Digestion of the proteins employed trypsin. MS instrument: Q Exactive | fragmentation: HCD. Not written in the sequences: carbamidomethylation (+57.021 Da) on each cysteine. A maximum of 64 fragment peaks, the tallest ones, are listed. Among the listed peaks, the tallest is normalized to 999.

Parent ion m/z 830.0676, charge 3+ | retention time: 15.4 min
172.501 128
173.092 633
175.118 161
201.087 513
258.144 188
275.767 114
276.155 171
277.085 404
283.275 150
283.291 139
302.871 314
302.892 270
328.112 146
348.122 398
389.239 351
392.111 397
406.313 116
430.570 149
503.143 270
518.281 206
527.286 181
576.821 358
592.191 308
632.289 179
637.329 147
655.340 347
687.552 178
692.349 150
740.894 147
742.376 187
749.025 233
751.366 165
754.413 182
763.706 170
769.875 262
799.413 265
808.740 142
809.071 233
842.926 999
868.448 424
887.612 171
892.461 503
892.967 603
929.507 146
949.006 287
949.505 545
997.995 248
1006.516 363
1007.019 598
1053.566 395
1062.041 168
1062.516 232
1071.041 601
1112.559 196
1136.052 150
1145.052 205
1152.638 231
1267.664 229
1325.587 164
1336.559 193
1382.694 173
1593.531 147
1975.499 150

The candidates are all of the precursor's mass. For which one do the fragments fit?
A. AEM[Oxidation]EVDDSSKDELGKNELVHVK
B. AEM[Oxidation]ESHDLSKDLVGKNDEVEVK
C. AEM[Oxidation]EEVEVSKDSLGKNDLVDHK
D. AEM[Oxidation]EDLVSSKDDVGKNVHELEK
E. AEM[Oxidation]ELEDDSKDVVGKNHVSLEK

The answer is AEM[Oxidation]EDLVSSKDDVGKNVHELEK, option D. Matched b and y ions: 4 for A, 4 for B, 5 for C, 22 for D and 6 for E.

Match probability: 99%
Ion assignments: 842.926 [y15++]; 173.092 [a2+]; 892.967 [y16++ 13C]; 1071.041 [y19++]; 1007.019 [y18++ 13C]; 949.505 [y17++ 13C]; 201.087 [b2+]; 892.461 [y16++]; 868.448 [y7+]; 277.085 [EM[Oxidation] internal]; 348.122 [b3+]; 392.111 [M[Oxidation]ED internal]; 1053.566 [y9+]; 1006.516 [y18++]; 576.821 [y10++]; 389.239 [y3+]; 655.340 [y5+]; 592.191 [b5+]; 949.006 [y17++]; 799.413 [y14++]; 997.995 [y18-NH3++]; 1062.516 [y19-NH3++]; 1152.638 [y10+]; 1267.664 [y11+]; 518.281 [y4+]; 1336.559 [b12+]; 258.144 [y2-H2O+]; 754.413 [y6+]; 527.286 [y9++]; 1382.694 [y12+]; 276.155 [y2+]; 1062.041 [y19-H2O++]; 1136.052 [y20-NH3++]; 637.329 [y5-H2O+]